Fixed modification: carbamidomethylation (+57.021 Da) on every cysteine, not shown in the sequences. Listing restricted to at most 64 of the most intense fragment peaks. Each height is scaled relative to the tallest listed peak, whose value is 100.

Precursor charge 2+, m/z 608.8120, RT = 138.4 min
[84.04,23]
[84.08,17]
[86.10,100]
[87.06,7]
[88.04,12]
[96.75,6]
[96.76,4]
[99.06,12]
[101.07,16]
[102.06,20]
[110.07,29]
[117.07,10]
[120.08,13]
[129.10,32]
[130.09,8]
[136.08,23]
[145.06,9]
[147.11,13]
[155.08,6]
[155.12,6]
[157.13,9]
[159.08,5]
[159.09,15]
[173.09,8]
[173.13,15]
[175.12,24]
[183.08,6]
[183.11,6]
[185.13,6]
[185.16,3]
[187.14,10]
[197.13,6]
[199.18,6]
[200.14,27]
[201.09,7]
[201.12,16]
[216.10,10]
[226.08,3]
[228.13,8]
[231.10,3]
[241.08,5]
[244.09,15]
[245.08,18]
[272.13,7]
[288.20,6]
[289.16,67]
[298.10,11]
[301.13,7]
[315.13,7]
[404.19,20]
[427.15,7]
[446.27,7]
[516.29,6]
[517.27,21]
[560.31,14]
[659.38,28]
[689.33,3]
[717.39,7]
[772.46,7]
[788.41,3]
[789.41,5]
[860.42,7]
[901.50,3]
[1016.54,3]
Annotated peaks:
84.04  imm(E-H2O)
86.10  imm(L/I)
87.06  imm(N)
88.04  imm(D)
102.06  a1
173.09  a2
175.12  y1
183.08  b2-H2O
201.09  b2
288.20  y2
298.10  b3-H2O
427.15  b4-H2O
446.27  y4
560.31  y5
659.38  y6
772.46  y7
1016.54  y9
ID: EADEIVNSALR (99%)
Modifications: none; Bonds covered: 7 of 10; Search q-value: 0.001; Order taken from the database: E1-A2, D3-E4, S8-A9

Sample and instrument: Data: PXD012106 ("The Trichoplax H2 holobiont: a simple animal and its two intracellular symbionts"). Organism of origin: Trichoplax sp. H2. Conditions of this sample: material: whole animals. Protein cleavage by trypsin. The spectra come from Q Exactive, and fragmentation was by HCD.